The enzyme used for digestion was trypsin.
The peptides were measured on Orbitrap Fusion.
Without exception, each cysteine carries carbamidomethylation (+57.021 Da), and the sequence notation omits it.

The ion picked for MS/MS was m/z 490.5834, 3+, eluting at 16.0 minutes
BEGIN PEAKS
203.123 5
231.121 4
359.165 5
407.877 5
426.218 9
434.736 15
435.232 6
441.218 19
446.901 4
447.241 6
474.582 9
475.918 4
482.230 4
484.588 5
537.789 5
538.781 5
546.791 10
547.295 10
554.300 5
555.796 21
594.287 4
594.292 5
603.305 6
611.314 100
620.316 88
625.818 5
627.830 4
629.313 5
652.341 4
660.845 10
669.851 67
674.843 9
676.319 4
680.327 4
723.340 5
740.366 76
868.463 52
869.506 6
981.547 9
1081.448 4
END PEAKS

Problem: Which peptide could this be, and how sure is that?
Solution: {"MVEEIKEGIHER": "99%"}

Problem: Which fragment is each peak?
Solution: a2 (203.123) | y7-NH3 2+ (426.218) | y7 2+ (434.736) | y3 (441.218) | y11 3+ (446.901) | prec-H2O 3+ (484.588) | y9-H2O 2+ (546.791) | y9-H2O 2+ isotope (547.295) | y4 (554.300) | y9 2+ (555.796) | y5-NH3 (594.292) | y5 (611.314) | y10 2+ (620.316) | y11-H2O 2+ (660.845) | y11 2+ (669.851) | y6-NH3 (723.340) | y6 (740.366) | y7 (868.463) | y8 (981.547)